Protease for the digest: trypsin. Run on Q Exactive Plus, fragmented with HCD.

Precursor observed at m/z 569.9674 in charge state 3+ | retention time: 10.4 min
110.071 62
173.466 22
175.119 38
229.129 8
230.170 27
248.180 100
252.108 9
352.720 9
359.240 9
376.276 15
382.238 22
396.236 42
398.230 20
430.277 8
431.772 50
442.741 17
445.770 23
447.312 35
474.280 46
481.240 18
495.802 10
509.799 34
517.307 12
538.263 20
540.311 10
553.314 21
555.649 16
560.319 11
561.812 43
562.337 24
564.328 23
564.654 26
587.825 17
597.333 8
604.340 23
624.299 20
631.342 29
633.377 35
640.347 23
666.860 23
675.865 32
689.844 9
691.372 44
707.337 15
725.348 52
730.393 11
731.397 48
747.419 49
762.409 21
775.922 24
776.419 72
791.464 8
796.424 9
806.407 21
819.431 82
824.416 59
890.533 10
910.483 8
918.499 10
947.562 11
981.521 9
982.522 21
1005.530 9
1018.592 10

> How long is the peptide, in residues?
Peptide length = 11 residues.

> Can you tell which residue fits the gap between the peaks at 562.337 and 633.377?
Here the gap is 71.040, a match for alanine (A) with its residue mass of 71.037.

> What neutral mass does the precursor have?
1706.880 Da = 3 × (m/z − 1.00728).

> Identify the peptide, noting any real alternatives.
1. [TMT6plex]-C[Carbamidomethyl]YATVHNADAK[TMT6plex] [very high, 99%]

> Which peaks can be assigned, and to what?
110.071 -> imm(H), 230.170 -> cleaved tag, 376.276 -> y1, 442.741 -> y6++, 447.312 -> y2, 481.240 -> b6++, 538.263 -> b7++, 562.337 -> y3, 624.299 -> b3, 633.377 -> y4, 707.337 -> b4-H2O, 725.348 -> b4, 730.393 -> y5-NH3, 747.419 -> y5, 796.424 -> a5, 806.407 -> b5-H2O, 824.416 -> b5

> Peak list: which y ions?
y1, y2, y3, y4, y5 and y6.